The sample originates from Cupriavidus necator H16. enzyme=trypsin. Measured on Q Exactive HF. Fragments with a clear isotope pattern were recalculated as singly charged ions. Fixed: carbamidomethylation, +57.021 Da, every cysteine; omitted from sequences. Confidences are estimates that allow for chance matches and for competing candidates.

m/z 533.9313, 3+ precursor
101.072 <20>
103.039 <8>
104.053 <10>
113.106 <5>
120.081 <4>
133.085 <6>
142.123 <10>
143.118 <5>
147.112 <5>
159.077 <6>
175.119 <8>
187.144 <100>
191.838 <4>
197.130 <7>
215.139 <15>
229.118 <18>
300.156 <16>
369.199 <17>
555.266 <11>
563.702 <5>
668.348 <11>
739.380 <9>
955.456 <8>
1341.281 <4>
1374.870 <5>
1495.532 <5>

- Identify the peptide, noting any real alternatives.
  TILDAMSEALADGHR (prob. 99%)

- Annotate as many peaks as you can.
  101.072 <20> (unassigned)
103.039 <8> (unassigned)
104.053 <10> (Imm-M)
113.106 <5> (unassigned)
120.081 <4> (unassigned)
133.085 <6> (unassigned)
142.123 <10> (unassigned)
143.118 <5> (unassigned)
147.112 <5> (unassigned)
159.077 <6> (unassigned)
175.119 <8> (y1)
187.144 <100> (a2)
191.838 <4> (unassigned)
197.130 <7> (b2-H2O)
215.139 <15> (b2)
229.118 <18> (int. LD)
300.156 <16> (int. LDA)
369.199 <17> (y3)
555.266 <11> (y5)
563.702 <5> (unassigned)
668.348 <11> (y6)
739.380 <9> (y7)
955.456 <8> (y9)
1341.281 <4> (unassigned)
1374.870 <5> (unassigned)
1495.532 <5> (unassigned)

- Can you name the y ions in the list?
  y1, y3, y5, y6, y7 and y9.